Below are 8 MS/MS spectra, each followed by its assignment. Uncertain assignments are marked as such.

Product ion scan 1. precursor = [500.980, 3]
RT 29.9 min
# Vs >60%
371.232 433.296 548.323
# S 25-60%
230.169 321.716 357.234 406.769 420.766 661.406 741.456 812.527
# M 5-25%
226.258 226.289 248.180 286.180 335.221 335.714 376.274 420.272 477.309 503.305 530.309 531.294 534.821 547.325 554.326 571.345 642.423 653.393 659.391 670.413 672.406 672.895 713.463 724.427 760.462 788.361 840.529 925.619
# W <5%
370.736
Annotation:
376.274 → y(1) +K[+229.1629]
433.296 → y(2) +G
548.323 → y(3) +N[+0.9840]
661.406 → y(4) +L
571.345 → b(4)
286.180 → b(4)++
670.413 → b(5) +V
335.714 → b(5)++
741.456 → b(6) +A
371.232 → b(6)++
840.529 → b(7) +V
420.766 → b(7)++
477.309 → b(8)++ +L
534.821 → b(9)++ +N[+0.9840]
530.309 → y(3)-H2O
531.294 → y(3)-NH3
554.326 → b(4)-NH3
653.393 → b(5)-NH3
724.427 → b(6)-NH3
642.423 → a(5)
713.463 → a(6)
812.527 → a(7)
230.169 → intact tag
Leading candidate: [+229.1629]-RGAGVAVLN[+0.9840]GK[+229.1629]
Estimated confidence: 99%
Calculated monoisotopic mass: 1499.9190 Da
Cleavages seen: 7 of 10
Protein's organism: Homo sapiens
Order not fixed by the main ion series: R1-G4

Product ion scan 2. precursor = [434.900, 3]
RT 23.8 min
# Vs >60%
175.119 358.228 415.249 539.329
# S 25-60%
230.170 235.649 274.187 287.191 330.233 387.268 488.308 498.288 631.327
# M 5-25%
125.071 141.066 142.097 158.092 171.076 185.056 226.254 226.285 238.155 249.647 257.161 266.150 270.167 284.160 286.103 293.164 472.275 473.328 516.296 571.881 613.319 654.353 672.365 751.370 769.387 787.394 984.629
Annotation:
175.119 → y(1) +R
274.187 → y(2) +V
387.268 → y(3) +L
672.365 → y(6) +DST[-18.0106]
787.394 → y(7) +D
287.191 → b(1) +[+229.1629]-G
358.228 → b(2) +A
415.249 → b(3) +G
516.296 → b(4) +T
631.327 → b(5) +D
158.092 → y(1)-NH3
257.161 → y(2)-NH3
539.329 → y(5)-H2O
270.167 → y(5)-H2O++
654.353 → y(6)-H2O
769.387 → y(7)-H2O
498.288 → b(4)-H2O
613.319 → b(5)-H2O
330.233 → a(2)
171.076 → int ST[-18.0106]
266.150 → int ST[-18.0106]L-H2O
284.160 → int ST[-18.0106]L
286.103 → int DST[-18.0106]
230.170 → intact tag
Leading candidate: [+229.1629]-GAGTDDST[-18.0106]LVR
Estimated confidence: 45%
Next best: [+229.1629]-GAGTDDS[-18.0106]TLVR, probability 35%; [+229.1629]-GAGTDD[-18.0106]STLVR, probability 5%
Too few site-determining ions to place the modification firmly.
Protein's organism: Homo sapiens

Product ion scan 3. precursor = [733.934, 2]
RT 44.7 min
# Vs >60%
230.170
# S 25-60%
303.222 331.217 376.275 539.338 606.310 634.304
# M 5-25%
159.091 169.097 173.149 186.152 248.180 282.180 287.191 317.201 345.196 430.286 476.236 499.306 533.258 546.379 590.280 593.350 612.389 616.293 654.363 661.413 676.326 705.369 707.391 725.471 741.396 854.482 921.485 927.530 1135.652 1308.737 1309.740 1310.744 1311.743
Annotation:
376.275 → y(1) +K[+229.1629]
546.379 → y(3) +GL
661.413 → y(4) +N[+0.9840]
317.201 → b(1) +[+229.1629]-S
430.286 → b(2) +L
593.350 → b(3) +Y
707.391 → b(4) +N
921.485 → b(6) +VN[+0.9840]
230.170 → intact tag
Leading candidate: [+229.1629]-SLYNVN[+0.9840]GLK[+229.1629]
Estimated confidence: 98%
Calculated monoisotopic mass: 1465.8546 Da
Cleavages seen: 7 of 8
Protein's organism: Homo sapiens
Order not fixed by the main ion series: G7-L8
Probable second peptide in the scan: [+229.1629]-TPALISDYK[+229.1629] (2+, m/z 733.44): b(3) 499.306, y(2) 539.338, b(4) 612.389, y(3) 654.363, b(5) 725.471, y(4) 741.396, y(5) 854.482, b(7) 927.530, y(8) 1135.652

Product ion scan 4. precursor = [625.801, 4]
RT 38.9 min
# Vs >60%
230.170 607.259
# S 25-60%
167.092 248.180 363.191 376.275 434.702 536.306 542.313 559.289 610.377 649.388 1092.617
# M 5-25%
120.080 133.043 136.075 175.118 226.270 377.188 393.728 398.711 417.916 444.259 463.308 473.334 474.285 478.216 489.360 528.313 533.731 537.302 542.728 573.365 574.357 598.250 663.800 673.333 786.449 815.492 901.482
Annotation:
376.275 → y(1) +K[+229.1629]
536.306 → y(2) +C[+57.0215]
649.388 → y(3) +L
786.449 → y(4) +H
393.728 → y(4)++
901.482 → y(5) +D
444.259 → b(2) +[+229.1629]-VD
559.289 → b(3) +D
377.188 → b(4)++ +H[+57.0215]
434.702 → b(5)++ +D
478.216 → b(6)++ +S
607.259 → b(8)++ +EE
663.800 → b(9)++ +I
533.731 → b(7)-H2O++
598.250 → b(8)-H2O++
133.043 → C(cam) immonium
230.170 → intact tag
Leading candidate: [+229.1629]-VDDH[+57.0215]DSEEIC[+57.0215]LDHLC[+57.0215]K[+229.1629]
Estimated confidence: 75%

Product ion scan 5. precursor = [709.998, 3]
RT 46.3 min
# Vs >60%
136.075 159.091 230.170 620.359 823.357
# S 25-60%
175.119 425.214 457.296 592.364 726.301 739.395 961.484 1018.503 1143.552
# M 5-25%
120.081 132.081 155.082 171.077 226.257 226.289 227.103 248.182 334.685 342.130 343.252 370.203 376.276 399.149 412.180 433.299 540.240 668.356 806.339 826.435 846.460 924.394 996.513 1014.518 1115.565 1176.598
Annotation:
175.119 → y(1) +R
425.214 → y(3) +SY
540.240 → y(4) +D
726.301 → y(6) +GE
823.357 → y(7) +P
412.180 → y(7)++
343.252 → b(1) +[+229.1629]-L
457.296 → b(2) +N
620.359 → b(3) +Y
846.460 → b(5) +PE
961.484 → b(6) +N[+0.9840]
1018.503 → b(7) +G
592.364 → a(3)
155.082 → int PG
227.103 → int PE
342.130 → int PEN[+0.9840]
399.149 → int PEN[+0.9840]G
136.075 → Y immonium
159.091 → W immonium
230.170 → intact tag
Leading candidate: [+229.1629]-LNYPEN[+0.9840]GWTPGEDSYR
Estimated confidence: 90%
Calculated monoisotopic mass: 2126.9748 Da
Cleavages seen: 11 of 15
Protein's organism: Homo sapiens
Order not fixed by the main ion series: P4-E5, W8-T9, G11-E12, S14-Y15

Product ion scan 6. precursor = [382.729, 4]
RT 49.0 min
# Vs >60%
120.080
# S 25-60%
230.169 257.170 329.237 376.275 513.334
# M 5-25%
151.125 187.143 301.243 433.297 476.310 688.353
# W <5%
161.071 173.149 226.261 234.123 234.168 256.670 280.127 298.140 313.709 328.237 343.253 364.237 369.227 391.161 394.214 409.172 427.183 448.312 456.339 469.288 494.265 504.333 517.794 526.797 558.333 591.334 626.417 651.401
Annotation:
376.275 → y(1) +K[+229.1629]
513.334 → y(2) +H
257.170 → y(2)++
626.417 → y(3) +L
313.709 → y(3)++
364.237 → y(4)++ +T
469.288 → y(6)++ +D[-18.0106]L
526.797 → y(7)++ +D
329.237 → b(1) +[+229.1629]-V
476.310 → b(2) +F
591.334 → b(3) +D
688.353 → b(4) +D[-18.0106]
517.794 → y(7)-H2O++
301.243 → a(1)
448.312 → a(2)
427.183 → int DD[-18.0106]LT
120.080 → F immonium
230.169 → intact tag
Leading candidate: [+229.1629]-VFDD[-18.0106]LTLHK[+229.1629]
Estimated confidence: 85%
Calculated monoisotopic mass: 1526.8863 Da
Cleavages seen: 8 of 8
Protein's organism: Homo sapiens
Order not fixed by the main ion series: none

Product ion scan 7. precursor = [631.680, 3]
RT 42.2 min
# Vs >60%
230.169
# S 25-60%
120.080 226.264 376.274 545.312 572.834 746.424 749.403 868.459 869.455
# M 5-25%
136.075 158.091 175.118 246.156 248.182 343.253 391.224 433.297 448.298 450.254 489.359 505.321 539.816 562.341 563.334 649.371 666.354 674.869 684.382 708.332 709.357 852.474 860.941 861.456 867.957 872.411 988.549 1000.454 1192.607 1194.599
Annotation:
376.274 → y(1) +K[+229.1629]
433.297 → y(2) +G
562.341 → y(3) +E
649.371 → y(4) +S
746.424 → y(5) +P
1192.607 → y(9)
674.869 → y(10)++ +R
343.253 → b(1) +[+229.1629]-L
545.312 → b(3) +SN[+0.9840]
666.354 → b(10)++
684.382 → b(4)-NH3
391.224 → b(5)-NH3++
852.474 → b(6)-NH3
120.080 → F immonium
230.169 → intact tag
Leading candidate: [+229.1629]-LSN[+0.9840]RPAFMPSEGK[+229.1629]
Estimated confidence: 70%
Next best: [+229.1629]-ISN[+0.9840]RPAFMPSEGK[+229.1629], probability 30%
Leucine and isoleucine cannot be told apart here.

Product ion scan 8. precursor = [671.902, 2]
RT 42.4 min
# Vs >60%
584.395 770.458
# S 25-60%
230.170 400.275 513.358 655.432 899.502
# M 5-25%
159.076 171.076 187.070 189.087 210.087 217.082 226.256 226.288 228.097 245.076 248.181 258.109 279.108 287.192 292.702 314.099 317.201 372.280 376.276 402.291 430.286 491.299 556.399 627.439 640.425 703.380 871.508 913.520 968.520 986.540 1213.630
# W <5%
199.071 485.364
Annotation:
376.276 → y(1) +K[+229.1629]
491.299 → y(2) +D
703.380 → y(4) +PN[+0.9840]
913.520 → y(6) +PL
317.201 → b(1) +[+229.1629]-S
430.286 → b(2) +L
640.425 → b(4) +PL
402.291 → a(2)
230.170 → intact tag
Leading candidate: [+229.1629]-SLPLPN[+0.9840]DK[+229.1629]
Estimated confidence: 75%

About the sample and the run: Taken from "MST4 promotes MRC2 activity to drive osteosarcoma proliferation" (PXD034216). This one is from Homo sapiens. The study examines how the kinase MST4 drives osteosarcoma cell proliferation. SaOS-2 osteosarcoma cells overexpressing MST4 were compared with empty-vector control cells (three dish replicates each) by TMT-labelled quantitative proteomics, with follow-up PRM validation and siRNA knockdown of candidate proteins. Conditions of this sample: strain: SaOS-2; material: osteosarcoma cells; tmt mix: MST4 overexpression and empty vector control, three replicates each. Enzymatic digestion was performed using trypsin. Data were collected with HCD fragmentation on Orbitrap Fusion.